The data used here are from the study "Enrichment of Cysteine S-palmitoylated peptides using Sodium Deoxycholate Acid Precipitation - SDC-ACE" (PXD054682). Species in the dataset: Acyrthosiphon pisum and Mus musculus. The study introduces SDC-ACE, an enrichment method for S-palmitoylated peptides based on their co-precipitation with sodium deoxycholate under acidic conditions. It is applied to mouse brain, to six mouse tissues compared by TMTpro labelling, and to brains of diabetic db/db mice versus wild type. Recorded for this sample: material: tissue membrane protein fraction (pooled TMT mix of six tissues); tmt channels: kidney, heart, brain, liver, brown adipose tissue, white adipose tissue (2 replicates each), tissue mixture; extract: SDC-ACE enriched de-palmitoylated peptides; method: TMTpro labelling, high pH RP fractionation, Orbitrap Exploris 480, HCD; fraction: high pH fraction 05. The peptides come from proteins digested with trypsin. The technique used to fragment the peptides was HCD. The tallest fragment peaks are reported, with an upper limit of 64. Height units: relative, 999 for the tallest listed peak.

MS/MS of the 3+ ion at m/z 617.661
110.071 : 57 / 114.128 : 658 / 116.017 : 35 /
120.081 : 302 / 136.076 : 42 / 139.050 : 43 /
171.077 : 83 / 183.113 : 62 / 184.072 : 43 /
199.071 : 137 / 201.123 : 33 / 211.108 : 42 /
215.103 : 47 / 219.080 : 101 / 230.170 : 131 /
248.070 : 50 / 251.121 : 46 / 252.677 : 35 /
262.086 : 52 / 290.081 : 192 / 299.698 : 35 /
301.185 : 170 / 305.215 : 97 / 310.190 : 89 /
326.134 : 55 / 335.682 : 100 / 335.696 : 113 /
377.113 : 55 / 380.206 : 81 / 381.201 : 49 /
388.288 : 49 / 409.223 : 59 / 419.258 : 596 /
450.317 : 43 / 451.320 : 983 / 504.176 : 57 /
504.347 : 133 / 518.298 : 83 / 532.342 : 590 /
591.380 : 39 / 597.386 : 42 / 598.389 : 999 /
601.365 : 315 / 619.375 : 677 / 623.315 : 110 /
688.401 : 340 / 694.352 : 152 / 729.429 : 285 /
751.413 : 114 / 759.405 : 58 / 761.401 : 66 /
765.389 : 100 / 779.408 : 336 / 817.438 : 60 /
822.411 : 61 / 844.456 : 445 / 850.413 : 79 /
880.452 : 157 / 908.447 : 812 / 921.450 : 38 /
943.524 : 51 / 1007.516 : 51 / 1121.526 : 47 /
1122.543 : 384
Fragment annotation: 451.320 = y1 +K(+304.21), 598.389 = y2 +F, 299.698 = y2(2+), 729.429 = y3 +M, 844.456 = y4 +D, 943.524 = y5 +V, 419.258 = b1 +(+304.21)-N, 532.342 = b2 +I, 619.375 = b3 +S, 779.408 = b4 +C(+57.02), 908.447 = b5 +E, 1007.516 = b6 +V, 1122.543 = b7 +D, 601.365 = b3-H2O, 761.401 = b4-H2O, 504.347 = a2, 591.380 = a3, 751.413 = a4, 880.452 = a5, 183.113 = internal IS-H2O, 201.123 = internal IS, 215.103 = internal VD, 248.070 = internal SC(+57.02), 262.086 = internal C(+57.02)E-CO, 290.081 = internal C(+57.02)E, 377.113 = internal SC(+57.02)E, 504.176 = internal C(+57.02)EVD, 120.081 = imm F, 305.215 = whole tag
Possible identities:
1. (+304.21)-NISC(+57.02)EVDMFK(+304.21), 99%
Elemental formula: C68[13C]14H133N15[15N]4O24S2 | Monoisotopic mass: 1849.9563 Da | Cleavages seen: 9 of 9 | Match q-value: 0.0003 | Source protein: Polyribonucleotide nucleotidyltransferase 1, mitochondrial (Pnpt1, Q8K1R3) | Precursor neutral mass: 1849.961 Da | Residues whose order the peaks leave open: none